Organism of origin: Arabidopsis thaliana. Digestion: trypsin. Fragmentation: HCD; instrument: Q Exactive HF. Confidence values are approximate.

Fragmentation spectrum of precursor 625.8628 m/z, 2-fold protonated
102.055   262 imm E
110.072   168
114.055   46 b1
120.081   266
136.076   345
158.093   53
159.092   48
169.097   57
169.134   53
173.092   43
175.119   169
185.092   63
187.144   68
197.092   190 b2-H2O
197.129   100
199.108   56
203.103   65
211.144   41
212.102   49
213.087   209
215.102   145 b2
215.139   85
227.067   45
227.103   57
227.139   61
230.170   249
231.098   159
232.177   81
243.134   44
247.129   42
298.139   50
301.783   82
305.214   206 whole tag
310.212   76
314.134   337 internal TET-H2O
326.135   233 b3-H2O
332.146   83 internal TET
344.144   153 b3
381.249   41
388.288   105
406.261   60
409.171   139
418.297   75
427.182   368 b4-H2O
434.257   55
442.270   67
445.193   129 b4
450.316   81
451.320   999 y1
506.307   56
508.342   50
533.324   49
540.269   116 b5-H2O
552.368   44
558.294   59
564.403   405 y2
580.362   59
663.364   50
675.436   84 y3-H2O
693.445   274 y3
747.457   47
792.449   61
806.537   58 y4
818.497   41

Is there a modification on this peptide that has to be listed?
Yes, it is modified: acetylation on the N-terminus and a TMTpro tag on K8.

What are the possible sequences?
(ac)-ATETLELK(tmtpro) 0.99

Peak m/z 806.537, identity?
m/z 806.537: y4, the last 4 residues (LELK), charge 1+.

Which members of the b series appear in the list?
b1, b2, b3 and b4.

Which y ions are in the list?
y1, y2, y3 and y4.

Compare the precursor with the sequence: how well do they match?
Theoretical m/z = 625.8618, thus error = +1.6 ppm.